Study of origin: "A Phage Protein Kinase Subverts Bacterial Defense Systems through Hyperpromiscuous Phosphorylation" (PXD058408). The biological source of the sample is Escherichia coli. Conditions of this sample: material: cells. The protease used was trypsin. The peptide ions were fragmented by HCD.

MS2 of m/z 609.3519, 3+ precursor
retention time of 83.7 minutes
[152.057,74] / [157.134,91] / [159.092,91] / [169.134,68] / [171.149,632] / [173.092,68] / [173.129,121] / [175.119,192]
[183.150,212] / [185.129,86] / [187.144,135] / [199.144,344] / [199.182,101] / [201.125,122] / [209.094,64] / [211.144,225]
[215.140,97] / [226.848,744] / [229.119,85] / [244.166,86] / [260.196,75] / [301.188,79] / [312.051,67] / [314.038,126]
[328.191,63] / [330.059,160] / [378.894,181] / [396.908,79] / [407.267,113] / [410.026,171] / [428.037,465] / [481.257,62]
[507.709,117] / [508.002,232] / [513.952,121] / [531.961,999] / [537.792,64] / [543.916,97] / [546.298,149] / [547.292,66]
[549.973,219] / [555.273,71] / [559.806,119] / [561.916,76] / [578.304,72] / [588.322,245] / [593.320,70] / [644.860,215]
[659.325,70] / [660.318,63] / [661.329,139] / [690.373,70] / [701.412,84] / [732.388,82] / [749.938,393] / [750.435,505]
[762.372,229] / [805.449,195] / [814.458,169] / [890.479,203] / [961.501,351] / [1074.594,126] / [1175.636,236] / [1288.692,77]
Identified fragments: 175.119 (y1 +R), 546.298 (y5), 661.329 (y6 +D), 762.372 (y7 +T), 890.479 (y8 +K), 961.501 (y9 +A), 481.257 (y9++), 1074.594 (y10 +L), 537.792 (y10++), 1175.636 (y11 +T), 588.322 (y11++), 644.860 (y12++ +I), 701.412 (y13++ +L), 749.938 (y14++ +P), 814.458 (y15++ +E), 199.144 (b2 +VV), 328.191 (b3 +E), 805.449 (y15-H2O++), 171.149 (a2), 301.188 (int AKT), 750.435 (y14++ isotope)
Best hit: VVEPLITLAKTDSVANR [0.99]
Modifications: none; Formula: C80H140N22O26; Monoisotopic mass: 1825.0309 Da; Precursor error: +1.6 ppm; Share of listed intensity explained: 42%; Species: Escherichia coli